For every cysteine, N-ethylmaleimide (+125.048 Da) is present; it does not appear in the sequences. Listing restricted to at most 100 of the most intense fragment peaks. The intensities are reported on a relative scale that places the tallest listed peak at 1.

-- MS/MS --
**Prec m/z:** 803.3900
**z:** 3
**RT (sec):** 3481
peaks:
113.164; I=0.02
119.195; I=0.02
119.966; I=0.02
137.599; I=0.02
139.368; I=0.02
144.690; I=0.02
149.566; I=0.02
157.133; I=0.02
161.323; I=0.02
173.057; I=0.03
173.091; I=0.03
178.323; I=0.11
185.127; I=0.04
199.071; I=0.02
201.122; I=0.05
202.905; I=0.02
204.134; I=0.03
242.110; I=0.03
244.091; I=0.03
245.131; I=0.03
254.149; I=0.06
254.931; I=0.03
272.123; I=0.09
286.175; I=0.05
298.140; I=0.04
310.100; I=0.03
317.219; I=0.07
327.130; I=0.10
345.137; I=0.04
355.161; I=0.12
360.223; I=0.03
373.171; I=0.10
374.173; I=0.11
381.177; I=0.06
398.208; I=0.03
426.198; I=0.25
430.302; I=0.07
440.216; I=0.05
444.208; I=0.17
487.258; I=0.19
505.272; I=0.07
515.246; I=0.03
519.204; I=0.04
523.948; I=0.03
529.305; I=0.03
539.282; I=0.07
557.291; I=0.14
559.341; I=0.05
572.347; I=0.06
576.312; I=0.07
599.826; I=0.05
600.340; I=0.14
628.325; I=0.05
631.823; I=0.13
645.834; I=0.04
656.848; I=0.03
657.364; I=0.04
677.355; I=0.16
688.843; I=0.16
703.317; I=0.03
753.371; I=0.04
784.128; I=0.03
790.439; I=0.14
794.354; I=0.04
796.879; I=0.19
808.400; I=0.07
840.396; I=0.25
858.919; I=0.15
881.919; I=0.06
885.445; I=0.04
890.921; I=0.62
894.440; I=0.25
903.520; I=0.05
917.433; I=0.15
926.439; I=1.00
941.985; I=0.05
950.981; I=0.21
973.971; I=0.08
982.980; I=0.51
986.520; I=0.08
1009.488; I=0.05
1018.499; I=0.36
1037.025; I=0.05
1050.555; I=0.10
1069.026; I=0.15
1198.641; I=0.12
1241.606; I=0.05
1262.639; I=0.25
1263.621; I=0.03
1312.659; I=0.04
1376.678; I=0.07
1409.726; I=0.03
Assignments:
157.133,internal AI-CO
173.057,b2
173.091,internal TA
185.127,internal AI
201.122,internal VT
244.091,internal EN
272.123,b3
286.175,internal TAI
327.130,internal NPD
355.161,b4-H2O
373.171,b4
426.198,b5-H2O
444.208,b5
487.258,y4-H2O
505.272,y4
539.282,b6-H2O
557.291,b6
576.312,y5
599.826,y11-CH4SO^2
628.325,b7
631.823,y11^2
656.848,y12-CH4SO^2
677.355,y6
688.843,y12^2
753.371,y13^2
790.439,y7
796.879,y14^2
808.400,y15-CH4SO^2
840.396,y15^2
858.919,y16-CH4SO^2
881.919,y16-H2O^2
890.921,y16^2
894.440,y17-CH4SO^2
903.520,y8
917.433,y17-H2O^2
926.439,y17^2
950.981,y18-CH4SO^2
973.971,y18-H2O^2
982.980,y18^2
1009.488,y19-H2O^2
1018.499,y19^2
1037.025,y20-CH4SO^2
1050.555,y9
1069.026,y20^2
1198.641,y11-CH4SO
1262.639,y11
1376.678,y12
Rank 1: GDVTAIATSSENPDM(+15.99)ILTASRDK [almost certain]
PTMs: oxidation on M15; Calculated mass: 2407.1537 Da; Precursor mass error: -2.3 ppm; Share of listed intensity explained: 79%; Observed mass: 2407.148 Da; Stretches of unproven order: G1-D2, P13-D14, S20-K23

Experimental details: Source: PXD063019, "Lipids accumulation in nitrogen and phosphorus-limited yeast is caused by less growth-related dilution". Species listed for the study: Yarrowia lipolytica and Rhodotorula toruloides. Experimental condition: strain: IFO0880; material: cells; method: label-free data-dependent acquisition, Orbitrap Fusion Lumos. The digestion used trypsin. Peptides were fragmented with HCD.